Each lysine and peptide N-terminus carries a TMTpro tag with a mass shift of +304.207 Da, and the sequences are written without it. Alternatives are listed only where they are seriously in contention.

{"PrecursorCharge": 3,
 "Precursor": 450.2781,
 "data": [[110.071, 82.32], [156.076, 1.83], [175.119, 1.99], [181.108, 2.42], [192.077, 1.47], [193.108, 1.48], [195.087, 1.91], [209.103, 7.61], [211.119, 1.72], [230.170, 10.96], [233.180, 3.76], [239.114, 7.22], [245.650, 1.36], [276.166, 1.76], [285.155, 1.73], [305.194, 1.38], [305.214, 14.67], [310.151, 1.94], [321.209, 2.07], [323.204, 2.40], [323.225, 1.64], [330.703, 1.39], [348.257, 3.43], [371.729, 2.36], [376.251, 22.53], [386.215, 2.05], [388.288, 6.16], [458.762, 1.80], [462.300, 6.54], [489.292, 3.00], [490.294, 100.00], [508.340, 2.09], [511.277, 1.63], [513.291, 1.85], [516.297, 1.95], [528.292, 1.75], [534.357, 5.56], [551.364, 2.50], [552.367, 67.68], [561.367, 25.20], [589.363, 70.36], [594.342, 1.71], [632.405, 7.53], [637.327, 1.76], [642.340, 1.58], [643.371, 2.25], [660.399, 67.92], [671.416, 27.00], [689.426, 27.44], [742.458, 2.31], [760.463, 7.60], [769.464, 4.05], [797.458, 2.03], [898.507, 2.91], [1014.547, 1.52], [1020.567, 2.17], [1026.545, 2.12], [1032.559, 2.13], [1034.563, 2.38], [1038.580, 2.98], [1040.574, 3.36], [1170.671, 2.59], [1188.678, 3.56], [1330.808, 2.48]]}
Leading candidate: ANVAHTK
Confidence: 99%
Modifications: only the fixed ones
Monoisotopic mass: 1347.8120 Da
Matched intensity: 86%
Cleavages seen: 6 of 6
Stretches of unproven order: none
Ion assignments: 490.294: b2, 110.071: imm(H), 589.363: b3, 660.399: b4, 552.367: y2, 689.426: y3, 671.416: y3-H2O, 561.367: a3, 376.251: b1, 305.214: cleaved tag, 209.103: int AH, 760.463: y4, 632.405: a4, 239.114: int HT, 462.300: a2, 534.357: y2-H2O, 769.464: a5, 348.257: a1, 898.507: b6, 181.108: int AH-CO, 371.729: y4-H2O 2+, 742.458: y4-H2O, 643.371: b4-NH3, 797.458: b5, 310.151: int AHT, 285.155: int NVA, 211.119: int HT-CO

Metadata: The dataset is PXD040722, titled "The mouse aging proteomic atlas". The biological material was derived from Mus musculus. The sample: strain: C57BL/6J; genotype: wild type; mixed in run: ages 6, 15, 24 and 30 months. The protein sample was treated with trypsin for digestion. Recorded on Orbitrap Fusion Lumos.